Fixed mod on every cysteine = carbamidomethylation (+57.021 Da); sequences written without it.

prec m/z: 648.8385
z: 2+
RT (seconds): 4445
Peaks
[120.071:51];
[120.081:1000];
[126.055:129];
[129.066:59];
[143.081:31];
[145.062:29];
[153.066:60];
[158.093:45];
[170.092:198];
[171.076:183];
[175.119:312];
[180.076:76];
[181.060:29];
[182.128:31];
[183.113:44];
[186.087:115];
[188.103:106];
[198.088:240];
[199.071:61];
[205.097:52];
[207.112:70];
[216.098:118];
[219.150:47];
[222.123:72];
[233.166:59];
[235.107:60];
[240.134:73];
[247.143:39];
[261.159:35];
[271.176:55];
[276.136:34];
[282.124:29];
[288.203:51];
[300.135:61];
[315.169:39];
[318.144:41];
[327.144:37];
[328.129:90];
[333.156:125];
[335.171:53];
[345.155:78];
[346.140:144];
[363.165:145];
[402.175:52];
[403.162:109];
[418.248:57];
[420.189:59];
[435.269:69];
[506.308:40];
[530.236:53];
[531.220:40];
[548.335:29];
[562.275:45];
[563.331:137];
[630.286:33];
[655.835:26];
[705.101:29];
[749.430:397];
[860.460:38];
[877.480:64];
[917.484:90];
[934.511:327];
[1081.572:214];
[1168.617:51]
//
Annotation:
175.119 y1 +R
288.203 y2 +I
435.269 y3 +F
506.308 y4 +A
563.331 y5 +G
749.430 y7 +VS
877.480 y8 +Q
934.511 y9 +G
1081.572 y10 +F
1168.617 y11 +S
216.098 b2 +QS
363.165 b3 +F
420.189 b4 +G
158.093 y1-NH3
271.176 y2-NH3
418.248 y3-NH3
860.460 y8-NH3
917.484 y9-NH3
198.088 b2-H2O
199.071 b2-NH3
345.155 b3-H2O
346.140 b3-NH3
402.175 b4-H2O
403.162 b4-NH3
530.236 b5-H2O
531.220 b5-NH3
630.286 b6-NH3
188.103 a2
335.171 a3
129.066 int(GA)
145.062 int(SG)
186.087 int(GQ)
205.097 int(FG)
207.112 int(SF-CO)
233.166 int(FI-CO)
235.107 int(SF)
261.159 int(FI)
276.136 int(GAF)
315.169 int(QVS)
333.156 int(FGQ)
120.081 immonium F
Top hit: QSFGQVSGAFIR
Estimated probability: 99%
PTMs: none
Monoisotopic mass: 1295.6622 Da
Precursor error: +0.2 ppm
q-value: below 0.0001
Taxon: Proteus mirabilis

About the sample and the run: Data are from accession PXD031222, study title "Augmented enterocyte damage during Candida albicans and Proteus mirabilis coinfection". Species listed for the study: Candida albicans and Proteus mirabilis HI4320. Experimental condition: strain: HI4320; medium: KBM cell culture medium; treatment: none (unconditioned medium); time: 5 h. Peptides were produced with trypsin as the protease. The instrument in this experiment was Q Exactive HF.